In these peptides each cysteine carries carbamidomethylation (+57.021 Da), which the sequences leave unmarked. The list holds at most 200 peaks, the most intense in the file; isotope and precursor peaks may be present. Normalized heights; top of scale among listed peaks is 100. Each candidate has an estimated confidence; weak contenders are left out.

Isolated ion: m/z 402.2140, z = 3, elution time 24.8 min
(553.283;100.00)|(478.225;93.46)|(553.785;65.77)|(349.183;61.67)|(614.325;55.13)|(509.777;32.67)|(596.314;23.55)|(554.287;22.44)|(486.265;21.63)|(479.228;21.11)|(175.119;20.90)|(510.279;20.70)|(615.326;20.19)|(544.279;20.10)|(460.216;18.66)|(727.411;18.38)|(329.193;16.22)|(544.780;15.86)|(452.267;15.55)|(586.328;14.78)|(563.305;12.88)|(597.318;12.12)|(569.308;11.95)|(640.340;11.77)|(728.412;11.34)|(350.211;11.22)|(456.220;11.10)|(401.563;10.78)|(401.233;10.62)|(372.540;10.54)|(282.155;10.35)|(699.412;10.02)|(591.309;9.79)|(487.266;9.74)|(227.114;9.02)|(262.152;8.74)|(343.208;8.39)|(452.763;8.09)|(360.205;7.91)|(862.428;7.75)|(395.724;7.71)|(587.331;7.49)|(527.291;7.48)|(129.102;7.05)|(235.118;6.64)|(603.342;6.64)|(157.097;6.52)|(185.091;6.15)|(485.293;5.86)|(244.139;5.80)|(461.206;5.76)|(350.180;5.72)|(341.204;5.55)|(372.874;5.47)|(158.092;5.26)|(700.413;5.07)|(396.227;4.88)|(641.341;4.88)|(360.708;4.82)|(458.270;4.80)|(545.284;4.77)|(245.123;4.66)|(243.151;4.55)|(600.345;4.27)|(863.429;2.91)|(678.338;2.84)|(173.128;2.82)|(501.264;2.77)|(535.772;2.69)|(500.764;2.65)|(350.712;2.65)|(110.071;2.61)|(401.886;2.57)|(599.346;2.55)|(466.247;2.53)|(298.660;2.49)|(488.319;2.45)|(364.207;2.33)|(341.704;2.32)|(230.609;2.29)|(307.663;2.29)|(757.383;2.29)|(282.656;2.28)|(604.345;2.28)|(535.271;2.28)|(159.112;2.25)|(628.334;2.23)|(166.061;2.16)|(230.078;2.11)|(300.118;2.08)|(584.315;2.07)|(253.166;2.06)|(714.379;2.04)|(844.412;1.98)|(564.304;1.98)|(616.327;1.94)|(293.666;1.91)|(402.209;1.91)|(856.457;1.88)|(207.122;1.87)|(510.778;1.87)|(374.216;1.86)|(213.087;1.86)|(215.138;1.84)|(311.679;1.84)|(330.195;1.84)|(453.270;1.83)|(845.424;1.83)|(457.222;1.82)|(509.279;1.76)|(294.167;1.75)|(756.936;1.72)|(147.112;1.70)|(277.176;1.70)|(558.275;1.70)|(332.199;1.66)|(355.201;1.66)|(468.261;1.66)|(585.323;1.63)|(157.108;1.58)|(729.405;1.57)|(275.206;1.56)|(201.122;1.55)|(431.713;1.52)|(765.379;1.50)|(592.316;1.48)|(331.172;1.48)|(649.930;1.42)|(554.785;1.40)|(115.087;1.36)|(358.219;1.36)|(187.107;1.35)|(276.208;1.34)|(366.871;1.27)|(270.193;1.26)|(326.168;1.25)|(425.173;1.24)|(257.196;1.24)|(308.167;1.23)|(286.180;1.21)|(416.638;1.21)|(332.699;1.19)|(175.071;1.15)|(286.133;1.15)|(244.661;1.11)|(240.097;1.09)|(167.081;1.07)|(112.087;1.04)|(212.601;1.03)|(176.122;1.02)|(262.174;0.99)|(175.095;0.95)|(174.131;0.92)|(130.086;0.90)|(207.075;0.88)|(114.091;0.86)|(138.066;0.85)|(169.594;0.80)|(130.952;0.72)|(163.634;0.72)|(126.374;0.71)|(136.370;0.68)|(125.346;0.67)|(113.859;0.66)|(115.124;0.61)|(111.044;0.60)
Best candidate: VSRPSSLESSR
Probability: 99%
PTMs: none
Elemental formula: C48H85N17O19
Share of listed intensity explained: 63%
Protein's organism: Homo sapiens
Precursor neutral mass: 1203.620 Da
Matched peaks: 553.283 is y10++; 478.225 is y4; 553.785 is y10++ isotope; 349.183 is y3; 614.325 is b6; 596.314 is b6-H2O; 554.287 is y10++ 2nd isotope; 479.228 is y4 isotope; 175.119 is y1; 615.326 is b6 isotope; 544.279 is y10-H2O++; 460.216 is y4-H2O; 727.411 is b7; 544.780 is y10-H2O++ isotope; 586.328 is a6; 597.318 is b6-H2O isotope; 728.412 is b7 isotope; 699.412 is a7; 591.309 is y5; 262.152 is y2; 343.208 is b3; 862.428 is y8; 587.331 is a6 isotope; 527.291 is b5; 157.097 is internal PS-CO; 185.091 is internal PS; 244.139 is y2-H2O; 461.206 is y4-NH3; 158.092 is y1-NH3; 700.413 is a7 isotope; 545.284 is y10-H2O++ 2nd isotope; 245.123 is y2-NH3; 863.429 is y8 isotope; 678.338 is y6; 173.128 is internal SL-CO; 501.264 is y9-H2O++ isotope; 500.764 is y9-H2O++; 298.660 is b6-H2O++; 364.207 is b7++; 230.609 is y4-H2O++; 307.663 is b6++; 159.112 is a2; 844.412 is y8-H2O; 616.327 is b6 2nd isotope; 856.457 is b8; 509.279 is b5-H2O; 355.201 is b7-H2O++; 157.108 is y1-H2O; 201.122 is internal SL; 431.713 is y8++; 765.379 is y7; 592.316 is y5 isotope; 331.172 is y3-H2O; 554.785 is y10++ 3rd isotope; 187.107 is b2; 308.167 is b6++ isotope; 175.071 is internal SS; 167.081 is internal PS-H2O; 112.087 is imm R-NH3; 176.122 is y1 isotope; 175.095 is y3++; 174.131 is internal SL-CO isotope

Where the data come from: In terms of species, the sample is from Homo sapiens. Fragmentation used: HCD.